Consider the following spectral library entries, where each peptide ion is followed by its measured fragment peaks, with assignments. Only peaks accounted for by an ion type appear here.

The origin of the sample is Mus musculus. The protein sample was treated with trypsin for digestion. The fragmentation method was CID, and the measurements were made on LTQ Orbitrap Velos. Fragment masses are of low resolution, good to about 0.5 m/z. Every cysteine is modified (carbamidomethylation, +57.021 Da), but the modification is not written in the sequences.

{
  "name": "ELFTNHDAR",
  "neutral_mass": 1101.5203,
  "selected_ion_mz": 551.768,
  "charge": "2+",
  "msms": [[246.12, 12, "y2"], [430.85, 11, "y7 2+"], [487.12, 3, "y8 2+"], [498.27, 10, "y4"], [499.12, 1, "y4 isotope"], [542.80, 100, "precursor-H2O 2+"], [612.26, 2, "y5"], [713.27, 5, "y6"], [839.28, 6, "b7-H2O"], [857.30, 13, "b7"], [858.37, 7, "b7 isotope"], [860.37, 4, "y7"], [861.41, 1, "y7 isotope"]]
}
Probability correct: 99%

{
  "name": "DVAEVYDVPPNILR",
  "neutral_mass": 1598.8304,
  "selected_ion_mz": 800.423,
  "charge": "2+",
  "msms": [[415.24, 4, "b4"], [514.23, 7, "b5"], [515.20, 1, "b5 isotope"], [612.45, 2, "y5"], [659.30, 2, "b6-H2O"], [677.32, 7, "b6"], [678.39, 2, "b6 isotope"], [693.50, 3, "y12 2+"], [709.49, 100, "y6"], [710.47, 27, "y6 isotope"], [774.30, 4, "b7-H2O"], [775.36, 2, "b7-H2O isotope"], [808.60, 8, "y7"], [809.59, 2, "y7 isotope"], [863.41, 2, "a8"], [873.41, 6, "b8-H2O"], [874.46, 2, "b8-H2O isotope"], [891.41, 64, "b8"], [892.43, 23, "b8 isotope"], [923.56, 9, "y8"], [924.52, 3, "y8 isotope"], [988.50, 2, "b9"], [1086.58, 15, "y9"], [1087.53, 5, "y9 isotope"], [1185.68, 4, "y10"], [1186.69, 1, "y10 isotope"], [1425.78, 2, "b13"]]
}
Probability correct: 99%